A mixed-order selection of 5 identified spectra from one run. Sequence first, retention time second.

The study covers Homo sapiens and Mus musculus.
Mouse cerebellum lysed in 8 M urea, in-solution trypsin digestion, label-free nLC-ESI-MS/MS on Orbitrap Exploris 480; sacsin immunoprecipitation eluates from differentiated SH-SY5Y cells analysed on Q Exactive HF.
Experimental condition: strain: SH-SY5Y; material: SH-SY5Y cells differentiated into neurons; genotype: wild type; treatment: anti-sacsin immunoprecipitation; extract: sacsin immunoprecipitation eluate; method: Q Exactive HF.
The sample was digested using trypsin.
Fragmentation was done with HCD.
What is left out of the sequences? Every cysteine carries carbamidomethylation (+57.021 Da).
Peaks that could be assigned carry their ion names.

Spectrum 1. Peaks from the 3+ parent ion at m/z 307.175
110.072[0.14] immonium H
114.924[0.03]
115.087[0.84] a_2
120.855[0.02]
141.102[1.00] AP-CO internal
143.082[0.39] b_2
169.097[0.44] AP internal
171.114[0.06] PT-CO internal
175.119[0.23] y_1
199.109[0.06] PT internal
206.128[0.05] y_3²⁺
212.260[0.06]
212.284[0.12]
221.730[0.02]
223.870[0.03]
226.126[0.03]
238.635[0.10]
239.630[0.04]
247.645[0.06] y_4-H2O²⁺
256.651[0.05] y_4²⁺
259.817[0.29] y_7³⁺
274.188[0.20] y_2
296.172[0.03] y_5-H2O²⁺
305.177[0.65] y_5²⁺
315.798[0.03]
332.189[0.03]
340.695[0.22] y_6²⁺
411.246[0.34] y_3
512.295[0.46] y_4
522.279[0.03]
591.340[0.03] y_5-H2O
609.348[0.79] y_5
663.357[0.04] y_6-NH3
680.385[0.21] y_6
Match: AAPAPTHVR - very high
Elution time: 9.6 minutes

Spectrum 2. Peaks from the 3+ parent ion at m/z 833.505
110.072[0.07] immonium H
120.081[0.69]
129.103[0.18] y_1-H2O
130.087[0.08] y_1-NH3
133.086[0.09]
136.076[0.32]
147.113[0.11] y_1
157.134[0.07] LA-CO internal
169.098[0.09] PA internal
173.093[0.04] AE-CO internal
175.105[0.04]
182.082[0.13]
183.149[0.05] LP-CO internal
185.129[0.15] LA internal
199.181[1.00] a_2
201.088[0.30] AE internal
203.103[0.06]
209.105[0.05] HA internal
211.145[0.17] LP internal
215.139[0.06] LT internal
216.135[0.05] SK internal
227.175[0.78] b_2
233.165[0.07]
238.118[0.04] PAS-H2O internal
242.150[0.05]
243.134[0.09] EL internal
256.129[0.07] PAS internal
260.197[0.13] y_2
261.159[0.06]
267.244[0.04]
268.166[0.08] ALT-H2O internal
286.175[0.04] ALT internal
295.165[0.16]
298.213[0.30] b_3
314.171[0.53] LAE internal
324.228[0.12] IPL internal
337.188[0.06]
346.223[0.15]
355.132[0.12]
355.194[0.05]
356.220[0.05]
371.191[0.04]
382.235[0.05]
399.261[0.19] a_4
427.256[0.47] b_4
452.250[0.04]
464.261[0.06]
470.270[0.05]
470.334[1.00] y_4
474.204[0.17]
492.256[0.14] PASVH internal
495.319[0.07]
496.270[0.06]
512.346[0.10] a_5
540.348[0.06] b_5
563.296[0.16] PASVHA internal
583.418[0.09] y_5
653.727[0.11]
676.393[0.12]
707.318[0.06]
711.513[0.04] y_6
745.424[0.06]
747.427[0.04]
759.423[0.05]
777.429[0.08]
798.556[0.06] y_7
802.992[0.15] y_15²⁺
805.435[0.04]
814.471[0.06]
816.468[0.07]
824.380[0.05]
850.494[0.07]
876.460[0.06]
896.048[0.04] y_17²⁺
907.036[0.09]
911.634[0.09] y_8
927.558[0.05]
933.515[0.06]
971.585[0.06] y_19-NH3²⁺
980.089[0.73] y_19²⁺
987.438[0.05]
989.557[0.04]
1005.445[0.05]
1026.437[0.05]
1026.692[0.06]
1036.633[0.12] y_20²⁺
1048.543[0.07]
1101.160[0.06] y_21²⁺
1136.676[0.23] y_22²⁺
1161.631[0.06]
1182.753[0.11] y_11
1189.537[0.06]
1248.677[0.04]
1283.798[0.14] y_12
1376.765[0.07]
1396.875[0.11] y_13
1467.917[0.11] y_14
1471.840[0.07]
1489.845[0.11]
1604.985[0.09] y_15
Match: LLAELPASVHALTGVDLSKIPLIK - very high
Elution time: 24.6 minutes

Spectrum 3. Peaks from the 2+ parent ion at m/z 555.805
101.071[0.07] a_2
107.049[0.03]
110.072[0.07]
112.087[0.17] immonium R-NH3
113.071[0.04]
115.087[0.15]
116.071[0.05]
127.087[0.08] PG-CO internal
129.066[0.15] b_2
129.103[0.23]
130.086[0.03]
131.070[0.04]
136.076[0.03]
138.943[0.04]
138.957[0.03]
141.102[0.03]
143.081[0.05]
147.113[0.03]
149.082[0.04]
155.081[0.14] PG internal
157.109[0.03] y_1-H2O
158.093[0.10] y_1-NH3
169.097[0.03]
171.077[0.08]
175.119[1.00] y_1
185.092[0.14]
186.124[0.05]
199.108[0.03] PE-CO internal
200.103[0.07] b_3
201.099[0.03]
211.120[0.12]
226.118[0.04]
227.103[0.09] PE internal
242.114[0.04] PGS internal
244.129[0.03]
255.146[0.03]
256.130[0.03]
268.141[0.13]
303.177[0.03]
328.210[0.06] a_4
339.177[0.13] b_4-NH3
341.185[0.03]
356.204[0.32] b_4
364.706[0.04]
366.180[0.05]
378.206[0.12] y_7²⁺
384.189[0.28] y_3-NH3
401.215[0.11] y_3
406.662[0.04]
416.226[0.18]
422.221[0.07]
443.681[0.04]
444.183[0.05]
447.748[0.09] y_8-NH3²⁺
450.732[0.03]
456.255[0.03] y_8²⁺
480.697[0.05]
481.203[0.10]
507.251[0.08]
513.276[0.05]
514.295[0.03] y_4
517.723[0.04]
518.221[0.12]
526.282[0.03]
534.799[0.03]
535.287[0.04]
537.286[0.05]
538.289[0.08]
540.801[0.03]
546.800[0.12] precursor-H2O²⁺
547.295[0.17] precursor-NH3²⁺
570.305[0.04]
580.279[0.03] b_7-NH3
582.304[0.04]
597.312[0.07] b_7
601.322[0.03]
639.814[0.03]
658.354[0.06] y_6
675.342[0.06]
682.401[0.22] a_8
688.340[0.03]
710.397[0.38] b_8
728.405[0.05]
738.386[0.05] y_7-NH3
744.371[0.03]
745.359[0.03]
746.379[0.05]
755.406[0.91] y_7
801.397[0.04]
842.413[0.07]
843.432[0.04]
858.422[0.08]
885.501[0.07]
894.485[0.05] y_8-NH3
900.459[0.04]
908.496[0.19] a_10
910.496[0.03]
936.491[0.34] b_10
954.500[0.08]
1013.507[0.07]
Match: AGARPGSLPER - very high
Elution time: 11.3 minutes

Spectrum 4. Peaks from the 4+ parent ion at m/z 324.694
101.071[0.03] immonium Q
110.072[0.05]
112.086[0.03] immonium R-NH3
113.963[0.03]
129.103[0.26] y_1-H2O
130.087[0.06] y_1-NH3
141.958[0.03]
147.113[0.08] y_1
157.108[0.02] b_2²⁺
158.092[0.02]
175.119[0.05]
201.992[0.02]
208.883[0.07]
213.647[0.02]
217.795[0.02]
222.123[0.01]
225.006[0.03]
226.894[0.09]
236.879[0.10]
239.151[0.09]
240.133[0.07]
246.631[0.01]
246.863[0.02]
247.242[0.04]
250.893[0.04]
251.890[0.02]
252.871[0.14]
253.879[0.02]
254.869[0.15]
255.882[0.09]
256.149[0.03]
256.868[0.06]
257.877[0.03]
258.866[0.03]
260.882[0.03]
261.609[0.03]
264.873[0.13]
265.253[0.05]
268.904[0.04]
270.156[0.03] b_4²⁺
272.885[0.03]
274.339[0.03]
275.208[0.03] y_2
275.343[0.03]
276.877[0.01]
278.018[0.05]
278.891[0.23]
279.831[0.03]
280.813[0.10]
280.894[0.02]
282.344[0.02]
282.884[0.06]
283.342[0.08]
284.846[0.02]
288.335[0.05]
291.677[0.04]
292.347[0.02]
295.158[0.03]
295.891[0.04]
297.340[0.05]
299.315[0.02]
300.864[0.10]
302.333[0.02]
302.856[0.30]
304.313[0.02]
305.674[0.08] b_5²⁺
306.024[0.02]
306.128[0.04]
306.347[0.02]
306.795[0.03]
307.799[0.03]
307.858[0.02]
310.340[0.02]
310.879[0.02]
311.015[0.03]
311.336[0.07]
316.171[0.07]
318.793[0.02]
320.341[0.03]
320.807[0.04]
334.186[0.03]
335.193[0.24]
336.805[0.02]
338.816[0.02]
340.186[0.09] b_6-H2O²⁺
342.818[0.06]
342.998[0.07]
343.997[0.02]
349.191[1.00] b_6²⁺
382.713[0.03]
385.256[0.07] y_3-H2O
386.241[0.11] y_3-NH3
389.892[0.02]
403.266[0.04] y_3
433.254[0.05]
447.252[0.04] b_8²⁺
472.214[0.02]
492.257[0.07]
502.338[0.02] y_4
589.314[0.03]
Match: RRPEASPVQKK - very high
Elution time: 7.7 minutes

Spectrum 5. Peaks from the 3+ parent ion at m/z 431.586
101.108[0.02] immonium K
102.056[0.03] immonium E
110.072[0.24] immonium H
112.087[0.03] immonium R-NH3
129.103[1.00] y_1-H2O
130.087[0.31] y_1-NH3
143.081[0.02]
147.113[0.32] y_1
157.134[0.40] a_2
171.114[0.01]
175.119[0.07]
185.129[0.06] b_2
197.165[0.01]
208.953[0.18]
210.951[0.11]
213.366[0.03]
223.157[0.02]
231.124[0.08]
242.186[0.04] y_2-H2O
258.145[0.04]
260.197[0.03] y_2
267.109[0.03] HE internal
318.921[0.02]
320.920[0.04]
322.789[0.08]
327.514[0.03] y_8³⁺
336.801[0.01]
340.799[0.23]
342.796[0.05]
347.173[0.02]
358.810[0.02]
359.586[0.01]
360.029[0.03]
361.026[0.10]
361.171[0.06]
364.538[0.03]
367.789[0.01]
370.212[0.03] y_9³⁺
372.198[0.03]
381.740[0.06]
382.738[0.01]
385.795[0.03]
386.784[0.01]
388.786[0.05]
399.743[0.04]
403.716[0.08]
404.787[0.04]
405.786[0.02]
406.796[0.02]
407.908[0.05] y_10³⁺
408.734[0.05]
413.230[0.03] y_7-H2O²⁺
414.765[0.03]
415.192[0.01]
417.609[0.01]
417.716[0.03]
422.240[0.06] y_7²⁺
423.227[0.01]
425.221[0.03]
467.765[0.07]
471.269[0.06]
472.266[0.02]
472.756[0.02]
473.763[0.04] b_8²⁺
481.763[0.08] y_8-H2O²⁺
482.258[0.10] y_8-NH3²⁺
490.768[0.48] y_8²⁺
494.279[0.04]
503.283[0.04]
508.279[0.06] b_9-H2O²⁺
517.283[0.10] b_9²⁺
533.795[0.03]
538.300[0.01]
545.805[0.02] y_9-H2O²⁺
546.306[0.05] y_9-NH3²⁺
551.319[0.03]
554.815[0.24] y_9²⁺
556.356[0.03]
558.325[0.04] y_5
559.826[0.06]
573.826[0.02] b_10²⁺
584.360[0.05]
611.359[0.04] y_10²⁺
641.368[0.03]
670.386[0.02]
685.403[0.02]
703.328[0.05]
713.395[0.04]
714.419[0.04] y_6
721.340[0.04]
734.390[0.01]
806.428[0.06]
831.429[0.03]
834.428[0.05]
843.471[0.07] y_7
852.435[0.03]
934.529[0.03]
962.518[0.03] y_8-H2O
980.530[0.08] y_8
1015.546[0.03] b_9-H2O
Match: ALKHERPNSIK - very high
Elution time: 8.7 minutes